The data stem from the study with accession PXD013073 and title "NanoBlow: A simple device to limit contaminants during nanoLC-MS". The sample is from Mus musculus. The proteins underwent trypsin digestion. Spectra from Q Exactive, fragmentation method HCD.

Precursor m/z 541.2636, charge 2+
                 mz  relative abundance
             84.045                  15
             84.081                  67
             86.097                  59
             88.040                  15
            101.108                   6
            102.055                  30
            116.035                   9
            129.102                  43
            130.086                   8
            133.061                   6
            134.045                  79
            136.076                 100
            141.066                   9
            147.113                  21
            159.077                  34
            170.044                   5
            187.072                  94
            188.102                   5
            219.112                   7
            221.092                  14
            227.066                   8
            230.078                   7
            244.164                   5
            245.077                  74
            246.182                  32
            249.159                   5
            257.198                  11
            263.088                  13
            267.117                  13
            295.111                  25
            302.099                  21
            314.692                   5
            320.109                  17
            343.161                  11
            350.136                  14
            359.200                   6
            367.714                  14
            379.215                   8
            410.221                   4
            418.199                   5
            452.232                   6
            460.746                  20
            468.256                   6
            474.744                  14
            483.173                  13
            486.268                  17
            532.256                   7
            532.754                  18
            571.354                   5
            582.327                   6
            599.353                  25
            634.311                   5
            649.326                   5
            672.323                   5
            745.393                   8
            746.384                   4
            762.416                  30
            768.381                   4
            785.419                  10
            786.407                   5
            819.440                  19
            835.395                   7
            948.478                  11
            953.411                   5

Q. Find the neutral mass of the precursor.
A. 1080.513 Da = 2 × (m/z − 1.00728).

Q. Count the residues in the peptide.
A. 9 residues in total.

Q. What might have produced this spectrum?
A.
1. KKNDIYGED (prob. 0.99)

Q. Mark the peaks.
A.
| m/z | ion |
|---|---|
| 84.05 | imm. E-H2O |
| 84.08 | imm. K-NH3 |
| 86.10 | imm. L/I |
| 88.04 | imm. D |
| 101.11 | a1 |
| 102.06 | imm. E |
| 116.04 | y1-H2O |
| 134.05 | y1 |
| 136.08 | imm. Y |
| 159.08 | internal-GE-CO |
| 187.07 | internal-GE |
| 221.09 | internal-YG |
| 230.08 | internal-ND |
| 245.08 | y2-H2O |
| 257.20 | b2 |
| 263.09 | y2 |
| 302.10 | y3-H2O |
| 320.11 | y3 |
| 343.16 | internal-NDI |
| 350.14 | internal-YGE |
| 410.22 | b7^2+ |
| 468.26 | b4-H2O |
| 474.74 | b8^2+ |
| 483.17 | y4 |
| 486.27 | b4 |
| 532.26 | precursor-H2O^2+ |
| 532.75 | precursor-NH3^2+ |
| 571.35 | a5 |
| 582.33 | b5-NH3 |
| 599.35 | b5 |
| 745.39 | b6-NH3 |
| 762.42 | b6 |
| 819.44 | b7 |
| 948.48 | b8 |

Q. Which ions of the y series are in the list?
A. y1, y2, y3 and y4.

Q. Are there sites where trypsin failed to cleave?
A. 2: after K1 and K2.

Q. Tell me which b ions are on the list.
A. b2, b4, b5, b6, b7 and b8.

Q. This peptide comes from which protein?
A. Rab GDP dissociation inhibitor beta (Gdi2, Q61598), residues 437 to 445.